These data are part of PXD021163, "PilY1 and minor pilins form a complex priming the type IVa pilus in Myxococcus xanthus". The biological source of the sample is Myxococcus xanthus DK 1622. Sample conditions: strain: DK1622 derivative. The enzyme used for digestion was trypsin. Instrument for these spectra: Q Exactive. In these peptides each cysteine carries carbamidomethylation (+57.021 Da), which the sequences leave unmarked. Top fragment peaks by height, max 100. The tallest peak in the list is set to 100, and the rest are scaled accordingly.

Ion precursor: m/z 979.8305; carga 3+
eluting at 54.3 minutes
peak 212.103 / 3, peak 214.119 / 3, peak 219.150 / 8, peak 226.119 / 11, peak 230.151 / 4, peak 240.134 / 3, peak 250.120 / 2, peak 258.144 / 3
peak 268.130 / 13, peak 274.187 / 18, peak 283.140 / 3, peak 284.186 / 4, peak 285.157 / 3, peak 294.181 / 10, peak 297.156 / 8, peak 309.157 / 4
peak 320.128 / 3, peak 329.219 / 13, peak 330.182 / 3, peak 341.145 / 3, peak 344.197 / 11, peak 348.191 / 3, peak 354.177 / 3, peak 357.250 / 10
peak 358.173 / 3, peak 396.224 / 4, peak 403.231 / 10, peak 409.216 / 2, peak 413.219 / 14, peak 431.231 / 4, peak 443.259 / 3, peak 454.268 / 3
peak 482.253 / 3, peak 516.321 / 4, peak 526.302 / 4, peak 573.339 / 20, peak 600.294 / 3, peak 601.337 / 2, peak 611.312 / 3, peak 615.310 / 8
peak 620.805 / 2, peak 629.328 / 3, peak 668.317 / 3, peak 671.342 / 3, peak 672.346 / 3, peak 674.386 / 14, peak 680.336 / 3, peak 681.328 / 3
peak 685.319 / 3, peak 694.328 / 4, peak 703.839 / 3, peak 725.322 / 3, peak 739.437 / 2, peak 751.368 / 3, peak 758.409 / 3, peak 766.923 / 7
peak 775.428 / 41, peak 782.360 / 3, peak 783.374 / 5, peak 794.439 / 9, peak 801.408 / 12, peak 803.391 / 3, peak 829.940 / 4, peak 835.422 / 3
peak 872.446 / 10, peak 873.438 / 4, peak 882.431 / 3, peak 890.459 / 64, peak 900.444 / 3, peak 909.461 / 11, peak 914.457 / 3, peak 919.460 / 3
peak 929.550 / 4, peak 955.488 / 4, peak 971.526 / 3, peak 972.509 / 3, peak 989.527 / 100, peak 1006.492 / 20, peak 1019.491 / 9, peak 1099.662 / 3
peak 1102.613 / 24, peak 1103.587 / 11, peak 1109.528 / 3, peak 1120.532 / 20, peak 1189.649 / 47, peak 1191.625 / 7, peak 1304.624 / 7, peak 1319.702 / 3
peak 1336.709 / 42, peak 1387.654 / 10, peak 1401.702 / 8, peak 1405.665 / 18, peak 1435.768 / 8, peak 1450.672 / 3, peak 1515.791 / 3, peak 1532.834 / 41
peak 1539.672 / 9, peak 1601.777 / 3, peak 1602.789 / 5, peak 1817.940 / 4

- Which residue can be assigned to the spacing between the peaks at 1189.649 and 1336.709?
  The gap equals 147.060 and corresponds to phenylalanine (F), which has a residue mass of 147.068.

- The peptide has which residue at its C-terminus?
  Arginine, written R.

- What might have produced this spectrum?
  TKNVGDSVAM(ox)TPSTPVFSIVDTTGLEVR - 99%

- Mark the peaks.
  214.12 [int. NV] | 230.15 [b2] | 240.13 [int. SVA-H2O] | 258.14 [int. SVA] | 274.19 [y2] | 320.13 [int. AM(ox)T] | 330.18 [int. FSI-H2O] | 344.20 [b3] | 348.19 [int. FSI] | 403.23 [y3] | 431.23 [int. PVFS] | 443.26 [b4] | 516.32 [y4] | 573.34 [y5] | 600.29 [b12-H2O++] | 615.31 [b6] | 629.33 [int. PSTPVF] | 674.39 [y6] | 685.32 [b7-NH3] | 694.33 [b14-H2O++] | 758.41 [y7-NH3] | 766.92 [y14++] | 775.43 [y7] | 801.41 [b8] | 872.45 [b9] | 873.44 [y8-NH3] | 890.46 [y8] | 955.49 [b10-CH4SO] | 971.53 [y9-H2O] | 972.51 [y9-NH3] | 989.53 [y9] | 1019.49 [b10] | 1102.61 [y10] | 1120.53 [b11] | 1189.65 [y11] | 1304.62 [b13] | 1319.70 [y12-NH3] | 1336.71 [y12] | 1387.65 [b14-H2O] | 1405.67 [b14] | 1435.77 [y13] | 1515.79 [y14-NH3] | 1532.83 [y14] | 1601.78 [b16] | 1602.79 [b16 isotope] | 1817.94 [y17]